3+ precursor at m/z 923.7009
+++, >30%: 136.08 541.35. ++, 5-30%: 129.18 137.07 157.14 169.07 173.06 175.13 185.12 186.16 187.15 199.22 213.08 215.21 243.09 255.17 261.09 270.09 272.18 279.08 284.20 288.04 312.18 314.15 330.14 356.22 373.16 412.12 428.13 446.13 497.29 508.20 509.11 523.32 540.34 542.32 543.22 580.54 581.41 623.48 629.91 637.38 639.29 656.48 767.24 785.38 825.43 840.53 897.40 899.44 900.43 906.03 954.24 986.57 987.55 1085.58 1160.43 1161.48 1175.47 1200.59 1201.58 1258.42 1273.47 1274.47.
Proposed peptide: YDS[+79.9663]DGDKS[+79.9663]DDLVVDVSNEDPATPR (almost certain)
Mods: phosphorylation on S3 and phosphorylation on S8 | Chemical formula: C107H167N29O53P2 | Precursor mass error: +2.5 ppm | Intensity explained: 64% | From protein: Transducin-like enhancer protein 3 (Tle3, Q08122) | Residues: 238-261 | Measured neutral mass: 2768.081 Da
Assignments: 541.35 y5, 136.08 imm. Y, 542.32 y5 isotope, 272.18 y2, 986.57 y9, 428.13 b3-H2O, 899.44 y8, 656.48 y6, 255.17 y2-NH3, 523.32 y5-H2O or b9-H3PO4++, 987.55 y9 isotope, 1200.59 y11, 187.15 y3++, 785.38 y7, 175.13 y1, 1160.43 b10-H3PO4, 279.08 b2, 356.22 y3-NH3, 900.43 y8 isotope, 906.03 y17-H3PO4++, 1085.58 y10, 1161.48 b10-H3PO4 isotope, 1273.47 b11-H3PO4, 1258.42 b10, 1201.58 y11 isotope, 261.09 b2-H2O, 639.29 y6-NH3, 373.16 y3, 637.38 b11-H3PO4++, 157.14 y1-H2O, 446.13 b3

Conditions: Source species: Mus musculus. Acquisition was done on Orbitrap Fusion Lumos. Fragment m/z values are accurate only to about 0.5.